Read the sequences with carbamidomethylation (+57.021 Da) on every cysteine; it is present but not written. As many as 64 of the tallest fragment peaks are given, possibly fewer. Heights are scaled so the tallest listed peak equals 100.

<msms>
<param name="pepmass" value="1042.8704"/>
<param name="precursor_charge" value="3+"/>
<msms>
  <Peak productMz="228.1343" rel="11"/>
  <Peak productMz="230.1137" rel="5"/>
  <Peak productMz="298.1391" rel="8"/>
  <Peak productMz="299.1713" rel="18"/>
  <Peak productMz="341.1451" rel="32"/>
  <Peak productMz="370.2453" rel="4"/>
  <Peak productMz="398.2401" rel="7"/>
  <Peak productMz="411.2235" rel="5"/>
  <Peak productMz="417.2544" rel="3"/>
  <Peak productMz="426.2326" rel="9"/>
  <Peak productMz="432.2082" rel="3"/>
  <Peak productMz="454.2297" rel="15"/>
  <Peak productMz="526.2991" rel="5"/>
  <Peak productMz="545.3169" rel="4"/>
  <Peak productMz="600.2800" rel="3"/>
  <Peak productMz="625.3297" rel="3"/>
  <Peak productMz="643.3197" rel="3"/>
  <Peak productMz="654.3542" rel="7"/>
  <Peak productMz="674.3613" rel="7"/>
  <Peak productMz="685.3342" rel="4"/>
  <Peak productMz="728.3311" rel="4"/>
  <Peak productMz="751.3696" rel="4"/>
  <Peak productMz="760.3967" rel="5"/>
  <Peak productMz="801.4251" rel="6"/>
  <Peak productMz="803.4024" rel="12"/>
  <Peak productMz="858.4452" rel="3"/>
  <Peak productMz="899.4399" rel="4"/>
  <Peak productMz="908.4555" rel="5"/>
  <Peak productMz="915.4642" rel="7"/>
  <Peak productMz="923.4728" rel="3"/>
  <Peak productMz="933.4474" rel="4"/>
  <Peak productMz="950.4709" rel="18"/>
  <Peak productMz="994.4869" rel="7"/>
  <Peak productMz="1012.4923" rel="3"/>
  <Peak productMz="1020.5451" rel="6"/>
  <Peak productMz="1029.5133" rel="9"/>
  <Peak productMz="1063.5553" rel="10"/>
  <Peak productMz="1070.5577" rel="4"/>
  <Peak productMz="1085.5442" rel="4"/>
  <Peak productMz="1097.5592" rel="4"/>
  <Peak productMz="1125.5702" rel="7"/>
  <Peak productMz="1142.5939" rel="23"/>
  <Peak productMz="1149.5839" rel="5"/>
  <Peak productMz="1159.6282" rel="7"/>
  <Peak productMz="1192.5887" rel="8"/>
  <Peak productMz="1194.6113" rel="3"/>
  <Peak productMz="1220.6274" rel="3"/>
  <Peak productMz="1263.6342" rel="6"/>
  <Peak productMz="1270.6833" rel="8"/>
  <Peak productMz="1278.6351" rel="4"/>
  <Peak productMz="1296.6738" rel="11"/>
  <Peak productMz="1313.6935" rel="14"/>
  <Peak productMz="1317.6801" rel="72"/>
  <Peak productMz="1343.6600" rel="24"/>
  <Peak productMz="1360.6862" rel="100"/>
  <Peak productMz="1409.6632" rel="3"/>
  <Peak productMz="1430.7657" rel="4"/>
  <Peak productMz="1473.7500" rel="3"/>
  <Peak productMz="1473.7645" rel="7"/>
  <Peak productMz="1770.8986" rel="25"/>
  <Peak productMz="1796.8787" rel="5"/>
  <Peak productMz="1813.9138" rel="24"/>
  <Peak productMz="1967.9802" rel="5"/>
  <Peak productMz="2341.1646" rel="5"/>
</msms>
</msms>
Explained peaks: nothing assigned
Possible sequences: no reliable match
Observed mass: 3125.589 Da

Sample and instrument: Sample: Pseudomonas aeruginosa BWHPSA046. Protease for the digest: trypsin. For these measurements the instrument was Q Exactive Plus. Fragment peaks have been charge-reduced to 1+ wherever their charge could be determined.